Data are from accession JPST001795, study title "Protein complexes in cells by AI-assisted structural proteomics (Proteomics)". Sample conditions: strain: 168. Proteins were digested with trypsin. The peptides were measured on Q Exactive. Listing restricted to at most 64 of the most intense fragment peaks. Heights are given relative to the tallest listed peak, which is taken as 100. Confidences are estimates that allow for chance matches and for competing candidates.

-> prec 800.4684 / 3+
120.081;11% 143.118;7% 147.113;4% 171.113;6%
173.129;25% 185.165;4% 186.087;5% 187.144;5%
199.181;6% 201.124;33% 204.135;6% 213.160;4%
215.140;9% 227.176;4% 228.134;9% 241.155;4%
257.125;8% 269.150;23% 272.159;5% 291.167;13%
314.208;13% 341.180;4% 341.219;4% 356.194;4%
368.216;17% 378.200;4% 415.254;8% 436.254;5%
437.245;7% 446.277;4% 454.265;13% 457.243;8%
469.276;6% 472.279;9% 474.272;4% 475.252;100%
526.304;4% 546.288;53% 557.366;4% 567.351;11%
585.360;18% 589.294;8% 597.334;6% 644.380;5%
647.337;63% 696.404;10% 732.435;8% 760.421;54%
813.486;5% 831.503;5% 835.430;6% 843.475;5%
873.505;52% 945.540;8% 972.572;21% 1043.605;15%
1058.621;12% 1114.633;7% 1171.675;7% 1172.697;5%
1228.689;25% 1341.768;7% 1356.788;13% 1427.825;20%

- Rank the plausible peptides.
  SLLTGLFVGGIIGGAAVLLTAPSSGK
Confidence: 99%

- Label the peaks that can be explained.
  120.081 (imm. F); 143.118 (GL-CO internal); 147.113 (y1); 171.113 (GL internal); 173.129 (a2); 185.165 (VL-CO internal); 186.087 (GGA internal); 187.144 (LT-CO internal); 199.181 (LL-CO internal); 201.124 (b2); 204.135 (y2); 213.160 (VL internal); 215.140 (LT internal); 227.176 (LL internal); 228.134 (GGI internal); 257.125 (GGAA internal); 272.159 (LTG internal); 291.167 (y3); 314.208 (b3); 341.219 (GGII internal); 378.200 (y4); 415.254 (b4); 454.265 (b5-H2O); 457.243 (y5-H2O); 472.279 (b5); 475.252 (y5); 546.288 (y6); 557.366 (a6); 567.351 (b6-H2O); 585.360 (b6); 647.337 (y7); 732.435 (b7); 760.421 (y8); 813.486 (b8-H2O); 831.503 (b8); 873.505 (y9); 945.540 (b10); 972.572 (y10); 1043.605 (y11); 1058.621 (b11); 1171.675 (y13); 1228.689 (y14); 1341.768 (y15); 1356.788 (b15); 1427.825 (b16)

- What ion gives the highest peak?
  At m/z 475.252: y5, corresponding to the last 5 residues (PSSGK), charge 1+.

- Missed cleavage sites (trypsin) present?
  No site was missed.